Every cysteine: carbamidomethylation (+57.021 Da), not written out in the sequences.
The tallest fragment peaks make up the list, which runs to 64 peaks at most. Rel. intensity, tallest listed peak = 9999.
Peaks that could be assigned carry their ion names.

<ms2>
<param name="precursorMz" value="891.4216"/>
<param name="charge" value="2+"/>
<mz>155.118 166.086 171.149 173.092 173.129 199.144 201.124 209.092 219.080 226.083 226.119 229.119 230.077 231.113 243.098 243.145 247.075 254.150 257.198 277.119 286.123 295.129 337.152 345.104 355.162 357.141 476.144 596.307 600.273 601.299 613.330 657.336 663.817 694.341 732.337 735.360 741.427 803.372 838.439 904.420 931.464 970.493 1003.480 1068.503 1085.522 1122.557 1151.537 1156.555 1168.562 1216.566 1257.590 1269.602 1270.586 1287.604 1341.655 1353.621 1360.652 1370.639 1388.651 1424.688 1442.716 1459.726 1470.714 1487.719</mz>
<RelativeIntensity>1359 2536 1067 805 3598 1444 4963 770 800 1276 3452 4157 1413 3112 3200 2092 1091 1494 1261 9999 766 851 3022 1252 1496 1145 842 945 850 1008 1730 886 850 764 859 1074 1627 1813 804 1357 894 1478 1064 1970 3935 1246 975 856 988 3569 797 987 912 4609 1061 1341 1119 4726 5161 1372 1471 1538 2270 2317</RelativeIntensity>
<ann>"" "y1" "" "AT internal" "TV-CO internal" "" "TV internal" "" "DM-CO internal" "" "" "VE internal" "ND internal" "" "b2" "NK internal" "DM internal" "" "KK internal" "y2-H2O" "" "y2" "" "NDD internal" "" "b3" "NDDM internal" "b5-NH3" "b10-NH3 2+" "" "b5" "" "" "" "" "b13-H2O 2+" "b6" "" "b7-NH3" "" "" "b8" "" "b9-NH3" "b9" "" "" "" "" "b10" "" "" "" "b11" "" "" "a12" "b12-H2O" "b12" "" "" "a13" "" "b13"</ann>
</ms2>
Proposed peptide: [+42.0106]-AENKKKNDDMATVEF
Certainty: 0.99
Next best: none
Precursor mass error: -0.9 ppm; Matched intensity: 64%; Cleavages seen: 11 of 14; Source protein: RNA helicase (eif-4a3, Q9BL61); Location: 2-16; Organism: Caenorhabditis elegans; Order not shown by the fragments: A1-E2, N7-D8

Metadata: Taxonomy: Caenorhabditis elegans. Experimental condition: strain: syp-4::ha(ie29); gfp::cosa-1(meIs8); genotype: HA-tagged SYP-4, GFP-tagged COSA-1; material: meiotic nuclei from germline; time: young adult (48 hours after L1); medium: peptone-enriched nematode growth medium with E. coli OP50; treatment: bait: anti-HA antibody (SYP-4::HA); extract: anti-HA immunoprecipitation, in-gel digestion. The peptides result from digestion with chymotrypsin.